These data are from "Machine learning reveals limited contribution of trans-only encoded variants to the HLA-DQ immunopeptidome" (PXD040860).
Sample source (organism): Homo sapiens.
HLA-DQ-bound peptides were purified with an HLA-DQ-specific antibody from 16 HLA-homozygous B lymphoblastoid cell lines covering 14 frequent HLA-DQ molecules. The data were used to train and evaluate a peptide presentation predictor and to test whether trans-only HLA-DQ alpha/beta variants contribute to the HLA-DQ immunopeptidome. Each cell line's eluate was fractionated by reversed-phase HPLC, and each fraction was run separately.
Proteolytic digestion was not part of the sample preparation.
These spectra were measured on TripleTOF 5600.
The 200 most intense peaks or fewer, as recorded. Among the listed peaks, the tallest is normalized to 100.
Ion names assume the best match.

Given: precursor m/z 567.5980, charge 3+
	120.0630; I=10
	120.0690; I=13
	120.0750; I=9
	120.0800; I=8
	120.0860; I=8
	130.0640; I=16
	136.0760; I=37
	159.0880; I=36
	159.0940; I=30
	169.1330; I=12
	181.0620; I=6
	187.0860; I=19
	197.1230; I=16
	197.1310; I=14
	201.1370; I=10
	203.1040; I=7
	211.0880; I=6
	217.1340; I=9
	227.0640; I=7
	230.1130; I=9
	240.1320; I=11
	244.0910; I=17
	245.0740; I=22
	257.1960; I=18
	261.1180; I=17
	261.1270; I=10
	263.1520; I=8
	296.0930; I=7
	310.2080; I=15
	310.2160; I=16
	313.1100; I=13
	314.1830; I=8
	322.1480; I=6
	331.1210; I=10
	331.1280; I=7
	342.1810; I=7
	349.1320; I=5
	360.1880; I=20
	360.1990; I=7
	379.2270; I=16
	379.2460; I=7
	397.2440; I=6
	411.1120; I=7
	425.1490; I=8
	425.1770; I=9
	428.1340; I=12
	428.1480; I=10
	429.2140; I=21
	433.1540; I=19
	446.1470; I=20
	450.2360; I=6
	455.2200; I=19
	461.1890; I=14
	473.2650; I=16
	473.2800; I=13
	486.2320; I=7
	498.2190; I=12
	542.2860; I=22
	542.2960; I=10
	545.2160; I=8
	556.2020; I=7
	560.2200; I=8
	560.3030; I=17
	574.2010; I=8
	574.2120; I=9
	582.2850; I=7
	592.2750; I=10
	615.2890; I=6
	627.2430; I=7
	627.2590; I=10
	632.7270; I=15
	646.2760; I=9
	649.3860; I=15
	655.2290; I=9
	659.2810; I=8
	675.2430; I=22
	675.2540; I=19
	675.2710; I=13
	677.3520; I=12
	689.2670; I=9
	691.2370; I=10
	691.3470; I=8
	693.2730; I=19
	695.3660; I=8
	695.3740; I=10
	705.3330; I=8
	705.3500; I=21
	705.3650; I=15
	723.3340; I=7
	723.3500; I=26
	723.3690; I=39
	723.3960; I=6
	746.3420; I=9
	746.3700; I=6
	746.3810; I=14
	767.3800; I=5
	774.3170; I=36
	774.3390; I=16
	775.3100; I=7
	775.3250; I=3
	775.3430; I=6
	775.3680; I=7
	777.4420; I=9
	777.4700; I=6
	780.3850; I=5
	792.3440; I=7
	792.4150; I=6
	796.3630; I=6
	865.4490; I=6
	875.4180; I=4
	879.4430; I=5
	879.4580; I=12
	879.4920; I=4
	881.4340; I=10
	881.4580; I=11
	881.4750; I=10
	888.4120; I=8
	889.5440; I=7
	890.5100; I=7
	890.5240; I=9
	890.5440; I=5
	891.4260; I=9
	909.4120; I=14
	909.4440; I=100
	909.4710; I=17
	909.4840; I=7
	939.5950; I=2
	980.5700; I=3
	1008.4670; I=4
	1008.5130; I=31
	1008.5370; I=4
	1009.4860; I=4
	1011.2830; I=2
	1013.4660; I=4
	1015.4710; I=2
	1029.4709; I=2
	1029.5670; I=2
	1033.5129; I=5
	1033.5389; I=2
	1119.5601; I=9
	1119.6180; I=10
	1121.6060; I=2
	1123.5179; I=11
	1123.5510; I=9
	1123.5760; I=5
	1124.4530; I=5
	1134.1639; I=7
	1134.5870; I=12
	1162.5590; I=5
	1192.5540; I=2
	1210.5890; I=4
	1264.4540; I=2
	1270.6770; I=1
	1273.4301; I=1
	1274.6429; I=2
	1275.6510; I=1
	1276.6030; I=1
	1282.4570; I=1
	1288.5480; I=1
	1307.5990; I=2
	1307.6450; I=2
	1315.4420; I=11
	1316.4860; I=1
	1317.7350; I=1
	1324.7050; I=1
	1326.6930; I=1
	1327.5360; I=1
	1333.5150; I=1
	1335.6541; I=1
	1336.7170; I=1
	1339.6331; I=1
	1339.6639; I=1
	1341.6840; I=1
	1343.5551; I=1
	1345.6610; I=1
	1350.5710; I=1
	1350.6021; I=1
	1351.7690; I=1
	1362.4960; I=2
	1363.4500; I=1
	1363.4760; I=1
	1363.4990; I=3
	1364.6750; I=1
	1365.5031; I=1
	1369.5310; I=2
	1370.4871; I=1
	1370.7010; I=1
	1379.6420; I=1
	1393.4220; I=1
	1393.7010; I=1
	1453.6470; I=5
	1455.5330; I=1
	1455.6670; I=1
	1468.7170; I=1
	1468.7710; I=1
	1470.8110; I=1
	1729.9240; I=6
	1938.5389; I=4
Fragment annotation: y1+ at 120.0630, y6+ at 693.2730, y7+ at 792.3440, b2+ at 261.1270, b3+ at 360.1880, b4+ at 473.2800, b5+ at 560.3030, b6+ at 723.3690, b7+ at 909.4440, b8+ at 1008.5130, b9+ at 1123.5510, b10+ at 1210.5890, b12+ at 1453.6470, y2-H2O+ at 230.1130, y5-H2O+ at 560.2200, y6-H2O+ at 675.2540, y7-H2O+ at 774.3170, y7-NH3+ at 775.3100, y9-NH3+ at 1124.4530, b3-H2O+ at 342.1810, b5-H2O+ at 542.2960, b6-H2O+ at 705.3650, b7-H2O+ at 891.4260, b10-H2O+ at 1192.5540, a6+ at 695.3740, a7+ at 881.4580, DSQ internal at 331.1210, PVIS internal at 397.2440, DSQD internal at 446.1470, PVISYW internal at 746.3810, imm(Y) at 136.0760, imm(W) at 159.0940, y7-H2O+ isotope at 775.3250
Putative IDs:
* YPVISYWVDSQDQT 98%
Mods: none | Elemental formula: C78H109N17O26 | Calculated mass: 1699.7730 Da | Intensity explained: 31% | Backbone bonds with an ion: 11 of 13 | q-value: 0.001 | Source protein: Semaphorin-4A (SEMA4A, Q9H3S1) | Protein positions: 633-646 | Organism: Homo sapiens | Residues whose order the peaks leave open: Y1-P2, Q11-D12